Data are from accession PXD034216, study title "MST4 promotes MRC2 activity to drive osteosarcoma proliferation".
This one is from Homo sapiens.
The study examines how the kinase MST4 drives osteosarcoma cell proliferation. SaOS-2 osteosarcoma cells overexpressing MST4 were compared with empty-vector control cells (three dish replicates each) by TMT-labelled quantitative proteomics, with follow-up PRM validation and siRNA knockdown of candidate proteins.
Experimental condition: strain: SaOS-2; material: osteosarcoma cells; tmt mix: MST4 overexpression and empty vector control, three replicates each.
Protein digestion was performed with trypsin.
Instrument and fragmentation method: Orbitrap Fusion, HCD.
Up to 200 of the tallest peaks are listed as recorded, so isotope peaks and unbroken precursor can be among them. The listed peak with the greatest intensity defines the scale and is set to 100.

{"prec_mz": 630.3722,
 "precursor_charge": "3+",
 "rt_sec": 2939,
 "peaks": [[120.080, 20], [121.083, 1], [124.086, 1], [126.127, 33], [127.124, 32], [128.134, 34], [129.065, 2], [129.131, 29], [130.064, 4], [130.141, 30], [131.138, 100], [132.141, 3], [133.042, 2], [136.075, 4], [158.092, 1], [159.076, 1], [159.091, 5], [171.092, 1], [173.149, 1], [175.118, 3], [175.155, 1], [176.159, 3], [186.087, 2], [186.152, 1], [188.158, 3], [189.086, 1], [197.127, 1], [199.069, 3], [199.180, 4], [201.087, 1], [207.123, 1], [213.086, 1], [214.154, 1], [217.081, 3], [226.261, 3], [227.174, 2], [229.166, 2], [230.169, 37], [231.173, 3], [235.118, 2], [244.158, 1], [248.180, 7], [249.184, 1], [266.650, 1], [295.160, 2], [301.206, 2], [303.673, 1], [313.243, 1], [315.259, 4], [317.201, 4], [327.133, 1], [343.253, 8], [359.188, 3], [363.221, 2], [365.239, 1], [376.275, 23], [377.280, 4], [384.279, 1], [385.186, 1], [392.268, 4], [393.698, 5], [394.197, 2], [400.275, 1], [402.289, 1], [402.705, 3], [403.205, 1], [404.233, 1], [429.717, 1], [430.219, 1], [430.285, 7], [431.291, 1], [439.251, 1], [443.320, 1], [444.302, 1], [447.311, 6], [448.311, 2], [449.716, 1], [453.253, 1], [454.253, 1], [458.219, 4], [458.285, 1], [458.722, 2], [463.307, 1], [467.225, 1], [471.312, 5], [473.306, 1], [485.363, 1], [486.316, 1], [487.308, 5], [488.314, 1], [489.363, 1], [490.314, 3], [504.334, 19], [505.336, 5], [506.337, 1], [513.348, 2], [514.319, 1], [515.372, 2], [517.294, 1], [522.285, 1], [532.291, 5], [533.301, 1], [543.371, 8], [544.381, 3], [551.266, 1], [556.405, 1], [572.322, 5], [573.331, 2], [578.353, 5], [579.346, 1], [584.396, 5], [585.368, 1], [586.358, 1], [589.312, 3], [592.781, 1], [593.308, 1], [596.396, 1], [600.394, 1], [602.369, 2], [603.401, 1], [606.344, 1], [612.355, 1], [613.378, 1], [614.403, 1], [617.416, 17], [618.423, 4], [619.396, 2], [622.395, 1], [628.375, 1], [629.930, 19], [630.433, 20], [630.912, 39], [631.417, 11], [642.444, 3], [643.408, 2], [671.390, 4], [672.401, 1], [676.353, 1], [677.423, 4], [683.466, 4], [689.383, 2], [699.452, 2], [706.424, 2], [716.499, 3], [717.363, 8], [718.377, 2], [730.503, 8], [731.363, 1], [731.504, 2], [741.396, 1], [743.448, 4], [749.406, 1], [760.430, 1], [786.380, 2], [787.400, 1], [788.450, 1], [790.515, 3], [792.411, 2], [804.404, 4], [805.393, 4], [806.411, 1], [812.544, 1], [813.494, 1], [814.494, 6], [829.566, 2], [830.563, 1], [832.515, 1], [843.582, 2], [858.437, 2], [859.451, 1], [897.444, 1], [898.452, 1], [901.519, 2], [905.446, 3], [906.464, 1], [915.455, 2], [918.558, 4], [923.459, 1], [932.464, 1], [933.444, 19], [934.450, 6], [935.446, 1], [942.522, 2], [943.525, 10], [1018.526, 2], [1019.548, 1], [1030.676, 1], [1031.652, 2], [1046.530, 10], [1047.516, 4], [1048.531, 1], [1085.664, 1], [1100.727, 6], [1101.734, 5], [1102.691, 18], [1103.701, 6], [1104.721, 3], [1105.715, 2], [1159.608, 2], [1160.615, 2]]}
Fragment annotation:
| m/z | ion |
|---|---|
| 376.275 | y1 |
| 504.334 | y2 |
| 617.416 | y3 |
| 730.503 | y4 |
| 843.582 | y5 |
| 743.448 | y11(2+) |
| 317.201 | b1 |
| 404.233 | b2 |
| 532.291 | b3 |
| 589.312 | b4 |
| 717.363 | b5 |
| 804.404 | b6 |
| 933.444 | b7 |
| 1046.530 | b8 |
| 1159.608 | b9 |
| 487.308 | y2-NH3 |
| 244.158 | y2-NH3(2+) |
| 600.394 | y3-NH3 |
| 905.446 | a7 |
| 230.169 | whole tag |
| 126.127 | tag reporter |
| 127.124 | tag reporter |
| 128.134 | tag reporter |
| 129.131 | tag reporter |
| 130.141 | tag reporter |
| 131.138 | tag reporter |
| 132.141 | tag reporter M+1 |
| 231.173 | whole tag M+1 |
| 377.280 | y1 M+1 |
| 488.314 | y2-NH3 M+1 |
| 505.336 | y2 M+1 |
| 506.337 | y2 M+2 |
| 618.423 | y3 M+1 |
| 731.504 | y4 M+1 |
| 934.450 | b7 M+1 |
| 935.446 | b7 M+2 |
| 1160.615 | b9 M+1 |
Likeliest peptide: [TMT6plex]-SSQGQSELILLQK[TMT6plex]
Est. probability: 99%
Mods: a TMT 6/10/11-plex tag on the N-terminus and a TMT 6/10/11-plex tag on K13 | Molecular formula: C77[13C]8H147N19[15N]2O26 | Theoretical neutral mass: 1888.1035 Da | Mass error: -4.6 ppm | Cleavages seen: 12 of 12 | Source protein: eIF5-mimic protein 1 (BZW2, Q9Y6E2) | Species: Homo sapiens | Precursor neutral mass: 1888.095 Da | Peptide ends: one end was not made by the enzyme | Order not shown by the fragments: none